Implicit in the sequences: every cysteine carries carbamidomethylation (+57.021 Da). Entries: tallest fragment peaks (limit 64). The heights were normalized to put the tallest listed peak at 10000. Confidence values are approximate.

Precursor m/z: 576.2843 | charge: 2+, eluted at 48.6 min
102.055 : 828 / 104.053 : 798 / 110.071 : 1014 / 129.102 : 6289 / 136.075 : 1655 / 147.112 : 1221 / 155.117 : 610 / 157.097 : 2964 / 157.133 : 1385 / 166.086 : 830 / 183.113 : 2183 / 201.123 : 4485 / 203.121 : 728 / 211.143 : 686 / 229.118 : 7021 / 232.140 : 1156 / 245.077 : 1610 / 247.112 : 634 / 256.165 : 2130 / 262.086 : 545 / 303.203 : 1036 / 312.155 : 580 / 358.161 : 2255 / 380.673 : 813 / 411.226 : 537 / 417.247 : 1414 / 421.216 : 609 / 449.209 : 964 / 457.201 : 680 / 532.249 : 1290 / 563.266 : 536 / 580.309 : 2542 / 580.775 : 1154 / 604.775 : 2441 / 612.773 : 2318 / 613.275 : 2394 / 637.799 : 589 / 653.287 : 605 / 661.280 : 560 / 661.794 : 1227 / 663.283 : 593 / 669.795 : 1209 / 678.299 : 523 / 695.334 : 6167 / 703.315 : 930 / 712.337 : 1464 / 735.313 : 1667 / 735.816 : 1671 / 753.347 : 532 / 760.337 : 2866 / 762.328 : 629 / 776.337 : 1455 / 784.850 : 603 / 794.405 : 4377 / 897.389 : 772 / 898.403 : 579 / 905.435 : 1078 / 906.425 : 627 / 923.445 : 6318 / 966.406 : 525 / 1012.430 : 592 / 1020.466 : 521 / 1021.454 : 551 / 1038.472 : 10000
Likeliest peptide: IDEVDYNGVK
Match probability: 99%
Elemental formula: C50H78N12O19
Calculated monoisotopic mass: 1150.5506 Da
Precursor mass error: +3.0 ppm
Bonds covered: 8 of 9
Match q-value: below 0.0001
Measured neutral mass: 1150.554 Da
Identified fragments:
102.055 : 828 E immonium / 104.053 : 798 unknown / 110.071 : 1014 unknown / 129.102 : 6289 y1-H2O / 136.075 : 1655 Y immonium / 147.112 : 1221 y1 / 155.117 : 610 unknown / 157.097 : 2964 unknown / 157.133 : 1385 unknown / 166.086 : 830 unknown / 183.113 : 2183 unknown / 201.123 : 4485 a2 / 203.121 : 728 unknown / 211.143 : 686 unknown / 229.118 : 7021 b2 / 232.140 : 1156 unknown / 245.077 : 1610 DE internal / 247.112 : 634 unknown / 256.165 : 2130 unknown / 262.086 : 545 unknown / 303.203 : 1036 y3 / 312.155 : 580 unknown / 358.161 : 2255 b3 / 380.673 : 813 unknown / 411.226 : 537 unknown / 417.247 : 1414 y4 / 421.216 : 609 unknown / 449.209 : 964 unknown / 457.201 : 680 unknown / 532.249 : 1290 unknown / 563.266 : 536 unknown / 580.309 : 2542 y5 / 580.775 : 1154 unknown / 604.775 : 2441 unknown / 612.773 : 2318 unknown / 613.275 : 2394 unknown / 637.799 : 589 unknown / 653.287 : 605 unknown / 661.280 : 560 unknown / 661.794 : 1227 unknown / 663.283 : 593 unknown / 669.795 : 1209 unknown / 678.299 : 523 unknown / 695.334 : 6167 y6 / 703.315 : 930 unknown / 712.337 : 1464 unknown / 735.313 : 1667 b6 / 735.816 : 1671 unknown / 753.347 : 532 unknown / 760.337 : 2866 unknown / 762.328 : 629 unknown / 776.337 : 1455 unknown / 784.850 : 603 unknown / 794.405 : 4377 y7 / 897.389 : 772 unknown / 898.403 : 579 unknown / 905.435 : 1078 y8-H2O / 906.425 : 627 y8-NH3 / 923.445 : 6318 y8 / 966.406 : 525 unknown / 1012.430 : 592 unknown / 1020.466 : 521 y9-H2O / 1021.454 : 551 y9-NH3 / 1038.472 : 10000 y9
Probably co-isolated: GVVM(ox)NPVDHPMGGGEGR (3+, m/z 575.60): b2 157.097, y2 232.140, b3 256.165, y6 532.249, y7 663.283, y8 760.337, y10 1012.430

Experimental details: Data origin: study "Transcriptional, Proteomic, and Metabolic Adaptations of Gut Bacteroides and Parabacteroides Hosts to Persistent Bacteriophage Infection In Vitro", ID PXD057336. The peptides result from digestion with trypsin. MS2 spectra: HCD, acquired on Orbitrap Exploris 480.